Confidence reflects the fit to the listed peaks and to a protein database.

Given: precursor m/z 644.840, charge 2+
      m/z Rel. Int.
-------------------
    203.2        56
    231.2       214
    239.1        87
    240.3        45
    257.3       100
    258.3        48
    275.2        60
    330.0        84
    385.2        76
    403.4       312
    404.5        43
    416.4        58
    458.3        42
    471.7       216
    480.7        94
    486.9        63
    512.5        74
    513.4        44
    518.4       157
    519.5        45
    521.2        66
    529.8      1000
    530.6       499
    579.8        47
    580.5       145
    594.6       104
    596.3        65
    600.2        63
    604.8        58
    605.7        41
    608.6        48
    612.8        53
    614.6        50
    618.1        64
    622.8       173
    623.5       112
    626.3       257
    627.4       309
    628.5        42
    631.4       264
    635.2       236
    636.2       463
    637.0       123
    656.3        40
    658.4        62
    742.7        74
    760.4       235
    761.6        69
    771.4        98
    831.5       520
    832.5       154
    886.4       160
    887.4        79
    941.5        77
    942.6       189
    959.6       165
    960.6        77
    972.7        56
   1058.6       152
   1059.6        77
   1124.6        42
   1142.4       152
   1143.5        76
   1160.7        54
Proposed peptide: TEVQAEIDKQK
Chance of being right: 99%
Also possible: none found
Matched intensity: 58%; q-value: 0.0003; Order taken from the database: Q10-K11
Interpreted peaks:
| m/z | ion |
|---|---|
| 529.8 | y9^2 |
| 831.5 | y7 |
| 636.2 | precursor-18^2 |
| 403.4 | y3 |
| 631.4 | y5 |
| 760.4 | y6 |
| 231.2 | b2 |
| 942.6 | y8-17 |
| 959.6 | y8 |
| 886.4 | b8 |
| 518.4 | y4 |
| 832.5 | y7 M+1 |
| 1058.6 | y9 |
| 594.6 | y10^2 |
| 257.3 | y2-18 |
| 771.4 | b7 |
| 887.4 | b8 M+1 |
| 960.6 | y8 M+1 |
| 941.5 | y8-18 |
| 1059.6 | y9 M+1 |
| 385.2 | y3-18 |
| 761.6 | y6 M+1 |
| 658.4 | b6 |
| 275.2 | y2 |
| 416.4 | y7^2 |
| 203.2 | a2 |
| 519.5 | y4 M+1 |
| 404.5 | y3 M+1 |
| 458.3 | b4 |
| 1124.6 | b10-18 |

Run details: Species listed for the study: Bathymodiolus thermophilus and Bathymodiolus azoricus. Conditions of this sample: material: gill tissue. Digestion was done with trypsin. Fragment masses are of low resolution, good to about 0.5 m/z.